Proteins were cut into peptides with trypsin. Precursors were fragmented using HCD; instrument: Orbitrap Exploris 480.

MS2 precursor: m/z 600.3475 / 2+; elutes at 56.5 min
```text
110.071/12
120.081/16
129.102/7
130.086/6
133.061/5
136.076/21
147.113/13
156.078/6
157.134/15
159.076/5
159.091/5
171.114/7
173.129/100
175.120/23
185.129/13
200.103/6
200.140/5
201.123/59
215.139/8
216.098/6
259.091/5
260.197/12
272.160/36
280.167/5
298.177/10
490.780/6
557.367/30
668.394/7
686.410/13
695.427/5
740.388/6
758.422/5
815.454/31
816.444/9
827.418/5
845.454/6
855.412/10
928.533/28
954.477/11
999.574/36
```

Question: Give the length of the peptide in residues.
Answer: 11 amino acid residues.

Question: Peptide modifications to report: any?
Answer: No reportable modification.

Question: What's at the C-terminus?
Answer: K, that is, lysine.

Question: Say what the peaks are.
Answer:
147.113	y1
260.197	y2
557.367	y5
686.410	y6
815.454	y7
928.533	y8
999.574	y9
201.123	b2
272.160	b3
740.388	b7
129.102	y1-H2O
130.086	y1-NH3
668.394	y6-H2O
173.129	a2
157.134	internal LA-CO
185.129	internal LA
259.091	internal EE
280.167	internal PTV-H2O
298.177	internal PTV

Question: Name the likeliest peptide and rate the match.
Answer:
1. SLALEEPTVIK: firm

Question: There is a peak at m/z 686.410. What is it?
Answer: The m/z 686.410 peak is y6, meaning the last 6 residues (EPTVIK), charge 1+.

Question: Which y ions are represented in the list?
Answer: y1, y2, y5, y6, y7, y8 and y9.

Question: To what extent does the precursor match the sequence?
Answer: Taking 600.3477 as the calculated m/z, the error equals -0.4 ppm.

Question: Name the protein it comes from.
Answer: Sorting nexin-5 (SNX5, Q9Y5X3), residues 253 to 263.